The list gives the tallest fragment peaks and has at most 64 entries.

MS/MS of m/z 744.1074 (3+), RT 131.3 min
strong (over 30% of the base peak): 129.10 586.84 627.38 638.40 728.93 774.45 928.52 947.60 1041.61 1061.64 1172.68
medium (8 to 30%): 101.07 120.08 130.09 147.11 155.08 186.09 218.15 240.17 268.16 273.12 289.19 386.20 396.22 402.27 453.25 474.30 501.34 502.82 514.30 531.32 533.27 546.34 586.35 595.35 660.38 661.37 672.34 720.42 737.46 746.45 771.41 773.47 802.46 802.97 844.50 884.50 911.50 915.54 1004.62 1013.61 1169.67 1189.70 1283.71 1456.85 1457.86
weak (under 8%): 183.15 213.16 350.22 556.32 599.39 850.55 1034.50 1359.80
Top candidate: KINSAIFPGIQGGPLVHVIAAK
Confidence in the match: near certain, 99%
Modified residues: none
Error: +0.3 ppm
Intensity explained: 89%
From protein: Serine hydroxymethyltransferase (glyA, B9L9J3)
Location: 245-266
Measured neutral mass: 2229.300 Da
Fragment ions:
147.11  y1 +K
218.15  y2 +A
289.19  y3 +A
402.27  y4 +I
501.34  y5 +V
638.40  y6 +H
737.46  y7 +V
850.55  y8 +L
947.60  y9 +P
474.30  y9++
1004.62  y10 +G
502.82  y10++
1061.64  y11 +G
531.32  y11++
1189.70  y12 +Q
595.35  y12++
1359.80  y14 +GI
1456.85  y15 +P
728.93  y15++
802.46  y16++ +F
514.30  b5
627.38  b6 +I
774.45  b7 +F
928.52  b9 +PG
1041.61  b10 +I
1169.67  b11 +Q
1283.71  b13 +GG
129.10  y1-H2O
130.09  y1-NH3
1172.68  y12-NH3
586.84  y12-NH3++
720.42  y15-NH3++
911.50  b9-NH3
599.39  a6
746.45  a7
1013.61  a10
155.08  internal PG
186.09  internal QG
213.16  internal LV
268.16  internal PGI
273.12  internal NSA
350.22  internal LVH
386.20  internal INSA
396.22  internal PGIQ
453.25  internal PGIQG
546.34  internal PLVHV
101.07  Imm-Q
120.08  Imm-F
802.97  y16++ isotope
1457.86  y15 isotope

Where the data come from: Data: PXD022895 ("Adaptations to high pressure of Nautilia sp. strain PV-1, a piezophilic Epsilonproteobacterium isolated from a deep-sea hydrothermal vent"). Species: Nautilia sp. PV-1. Experimental condition: strain: PV-1; material: cells; genome: NZ_CP026530. Protease for the digest: trypsin. Spectrometer: Q Exactive HF.